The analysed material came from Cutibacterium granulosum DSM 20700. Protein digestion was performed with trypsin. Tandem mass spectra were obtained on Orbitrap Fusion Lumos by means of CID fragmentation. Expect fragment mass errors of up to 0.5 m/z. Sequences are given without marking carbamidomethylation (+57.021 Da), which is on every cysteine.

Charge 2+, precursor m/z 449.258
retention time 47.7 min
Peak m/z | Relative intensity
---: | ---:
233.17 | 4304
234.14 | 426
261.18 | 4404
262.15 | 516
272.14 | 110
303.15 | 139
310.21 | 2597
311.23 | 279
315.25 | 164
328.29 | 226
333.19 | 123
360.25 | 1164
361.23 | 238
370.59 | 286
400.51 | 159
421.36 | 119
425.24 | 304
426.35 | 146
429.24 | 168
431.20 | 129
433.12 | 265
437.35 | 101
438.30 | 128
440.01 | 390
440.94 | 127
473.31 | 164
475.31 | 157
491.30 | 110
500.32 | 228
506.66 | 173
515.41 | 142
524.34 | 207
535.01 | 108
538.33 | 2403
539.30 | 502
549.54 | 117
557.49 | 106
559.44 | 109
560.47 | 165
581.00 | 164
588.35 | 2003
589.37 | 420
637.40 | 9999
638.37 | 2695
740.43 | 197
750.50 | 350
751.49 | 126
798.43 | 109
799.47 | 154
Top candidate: FLVIDYK (confident, 99%)
Modified residues: none; Molecular formula: C45H68N8O11; Calculated monoisotopic mass: 896.5008 Da; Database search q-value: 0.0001; Source protein: RecBCD enzyme subunit RecB (recB, U1GID2); Residues: 1009-1015; Measured neutral mass: 896.501 Da; Order taken from the database: Y6-K7
Peak labels:
mz,ion
233.17,a2
261.18,b2
310.21,y2
360.25,b3
361.23,b3 13C
425.24,y3
538.33,y4
539.30,y4 13C
588.35,b5
589.37,b5 13C
637.40,y5
638.37,y5 13C
750.50,y6